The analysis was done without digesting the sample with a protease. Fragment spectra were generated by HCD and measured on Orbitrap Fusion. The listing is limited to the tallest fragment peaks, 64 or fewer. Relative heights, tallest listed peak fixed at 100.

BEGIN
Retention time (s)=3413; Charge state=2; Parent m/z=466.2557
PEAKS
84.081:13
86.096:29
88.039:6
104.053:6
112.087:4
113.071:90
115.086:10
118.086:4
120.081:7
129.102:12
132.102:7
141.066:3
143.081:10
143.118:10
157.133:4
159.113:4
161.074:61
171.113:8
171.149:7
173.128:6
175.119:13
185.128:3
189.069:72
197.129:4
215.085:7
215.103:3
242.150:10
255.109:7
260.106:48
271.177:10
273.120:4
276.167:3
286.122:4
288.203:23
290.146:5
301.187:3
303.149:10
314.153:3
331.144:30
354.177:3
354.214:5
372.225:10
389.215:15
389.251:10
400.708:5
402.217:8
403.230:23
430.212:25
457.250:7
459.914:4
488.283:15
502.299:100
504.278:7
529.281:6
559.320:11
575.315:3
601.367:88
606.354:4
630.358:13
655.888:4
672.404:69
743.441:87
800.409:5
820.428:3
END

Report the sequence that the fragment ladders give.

The precursor at m/z 466.2557, charge 2+, has a neutral mass of 930.497 Da.

y ions in order from the C-terminus, measured from water plus a proton (19.018):
y1 132.102: +113.084 = L/I
y2 288.203: +156.101 = R
y3 403.230: +115.027 = D
y4 502.299: +99.069 = V
y5 601.367: +99.068 = V
y6 672.404: +71.037 = A
y7 743.441: +71.037 = A
Step from the final y ion to the whole peptide (MH+): 188.06 = maybe G + M, or S + T; order not shown

b ions read from the N-terminal end; the starting point is a proton (1.007):
b2 189.069: +188.062 = maybe G + M, or S + T; order not shown
b3 260.106: +71.037 = A
b4 331.144: +71.038 = A
b5 430.212: +99.068 = V
b6 529.281: +99.069 = V
b8 800.409: +271.128 = maybe D + R; order not shown
Final b -> MH+ less water: 113.08 = L/I

Reading, N- to C-terminus: [gap 188.062]AAVVDRL (unresolved stretches are given as masses). Mass does not tell L from I, so L stands for either.

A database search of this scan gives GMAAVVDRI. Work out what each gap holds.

GM accounts for the 188.062 gap (calc. 188.062).
The peptide's calculated mass is 930.496 Da.

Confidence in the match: high
Fragment matches:
- immonium L/I, 86.096
- immonium D, 88.039
- immonium M, 104.053
- immonium R-17, 112.087
- internal AA-28, 115.086
- y1, 132.102
- internal AA, 143.081
- internal AV-28, 143.118
- a2, 161.074
- internal AV, 171.113
- b2, 189.069
- internal VD, 215.103
- internal AAV, 242.150
- b3, 260.106
- y2-17, 271.177
- y2, 288.203
- y5^2, 301.187
- a4, 303.149
- b4, 331.144
- y7^2, 372.225
- b8^2, 400.708
- a5, 402.217
- y3, 403.230
- b5, 430.212
- prec-18^2, 457.250
- y4, 502.299
- b6, 529.281
- y5, 601.367
- y6, 672.404
- y7, 743.441
- b8, 800.409